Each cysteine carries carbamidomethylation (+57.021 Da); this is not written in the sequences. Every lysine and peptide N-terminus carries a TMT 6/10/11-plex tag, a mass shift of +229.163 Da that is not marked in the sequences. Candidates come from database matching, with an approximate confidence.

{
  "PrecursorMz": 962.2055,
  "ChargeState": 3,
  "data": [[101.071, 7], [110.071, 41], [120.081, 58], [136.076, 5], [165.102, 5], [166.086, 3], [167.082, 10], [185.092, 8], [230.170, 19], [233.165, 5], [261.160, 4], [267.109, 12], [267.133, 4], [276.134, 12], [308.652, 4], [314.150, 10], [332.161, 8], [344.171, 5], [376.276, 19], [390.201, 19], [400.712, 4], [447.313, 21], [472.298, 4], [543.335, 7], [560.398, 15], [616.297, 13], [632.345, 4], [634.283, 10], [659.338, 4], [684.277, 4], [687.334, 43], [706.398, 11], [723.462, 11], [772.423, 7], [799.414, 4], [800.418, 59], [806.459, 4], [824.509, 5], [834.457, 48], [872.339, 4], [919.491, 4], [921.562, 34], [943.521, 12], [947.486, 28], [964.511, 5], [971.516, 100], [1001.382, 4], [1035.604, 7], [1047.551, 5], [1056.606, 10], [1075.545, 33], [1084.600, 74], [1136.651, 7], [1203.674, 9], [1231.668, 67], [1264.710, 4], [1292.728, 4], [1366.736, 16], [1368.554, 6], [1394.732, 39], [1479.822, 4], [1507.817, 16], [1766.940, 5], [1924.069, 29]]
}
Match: LEAYQHLFYLLQTNPTYLAK, 99%
Modifications: only the fixed ones
Molecular formula: C132[13C]8H212N28[15N]2O35
Share of listed intensity explained: 64%
Bond coverage: 18 of 19
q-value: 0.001
Protein match: Ras GTPase-activating-like protein IQGAP1 (IQGAP1, P46940)
Residues: 969-988
Fragment assignments: imm. Q (101.071), imm. H (110.071), imm. F (120.081), imm. Y (136.076), cleaved tag (230.170), int. LF-CO (233.165), int. LF (261.160), y1 (376.276), y2 (447.313), b2 (472.298), b3 (543.335), y3 (560.398), b4 (706.398), y4 (723.462), a5 (806.459), y5 (824.509), b5 (834.457), y6 (921.562), a6 (943.521), b6 (971.516), y7 (1035.604), a7 (1056.606), b7 (1084.600), y8 (1136.651), a8 (1203.674), b8 (1231.668), y9 (1264.710), a9 (1366.736), b9 (1394.732), a10 (1479.822), b10 (1507.817)

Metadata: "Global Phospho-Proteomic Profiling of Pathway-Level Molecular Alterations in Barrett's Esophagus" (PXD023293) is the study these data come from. The sample is from Homo sapiens. The sample: material: esophageal biopsy; multiplexed: Barrett's esophagus, paired adjacent normal and non-Barrett's control biopsies. Protease: trypsin. Mass spectrometer: Q Exactive HF-X. These are deconvoluted peaks, so an ion of higher charge, the precursor included, can appear at its 1+ m/z.